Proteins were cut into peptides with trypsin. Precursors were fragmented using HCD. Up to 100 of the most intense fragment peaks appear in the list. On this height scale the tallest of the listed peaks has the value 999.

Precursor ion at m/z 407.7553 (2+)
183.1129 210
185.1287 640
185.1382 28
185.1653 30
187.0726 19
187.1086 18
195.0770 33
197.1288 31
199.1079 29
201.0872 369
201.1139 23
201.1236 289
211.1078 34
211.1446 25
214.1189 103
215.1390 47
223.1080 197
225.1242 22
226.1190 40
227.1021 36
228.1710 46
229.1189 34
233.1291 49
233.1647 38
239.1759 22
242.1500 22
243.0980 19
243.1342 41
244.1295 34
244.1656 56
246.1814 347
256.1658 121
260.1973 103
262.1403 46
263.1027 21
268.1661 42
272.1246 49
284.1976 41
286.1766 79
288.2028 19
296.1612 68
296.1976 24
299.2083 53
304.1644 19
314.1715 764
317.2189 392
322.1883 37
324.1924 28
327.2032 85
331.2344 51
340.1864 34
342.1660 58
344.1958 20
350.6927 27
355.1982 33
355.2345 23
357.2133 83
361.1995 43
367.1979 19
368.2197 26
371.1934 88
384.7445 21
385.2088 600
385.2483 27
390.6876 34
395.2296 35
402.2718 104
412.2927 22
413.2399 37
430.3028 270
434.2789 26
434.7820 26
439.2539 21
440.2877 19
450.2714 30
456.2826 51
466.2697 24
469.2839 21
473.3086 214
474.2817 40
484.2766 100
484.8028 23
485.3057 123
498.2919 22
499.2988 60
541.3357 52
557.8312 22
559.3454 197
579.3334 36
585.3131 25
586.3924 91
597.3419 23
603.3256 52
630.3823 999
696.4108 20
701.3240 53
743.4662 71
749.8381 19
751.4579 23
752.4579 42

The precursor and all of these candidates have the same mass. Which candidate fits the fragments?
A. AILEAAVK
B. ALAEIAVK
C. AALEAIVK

Candidate B. b and y ions matched in the spectrum: 6 for A, 10 for B and 6 for C.

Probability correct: 99%
Peak assignments:
y6 630.38
int LAE 314.17
b2 185.13
b4 385.21
y3 317.22
int AE 201.09
y2 246.18
y4 430.30
y5 559.35
b3 256.17
a4 357.21
y7 743.47
int LAE-H2O 296.16
y3-H2O 299.21
y5-H2O 541.34
int EI-CO 215.14
a3 228.17
int EI 243.13
int IAV 284.20
int EIAV 413.24
int EI-H2O 225.12
y4-H2O 412.29
b5 498.29
b4-H2O 367.20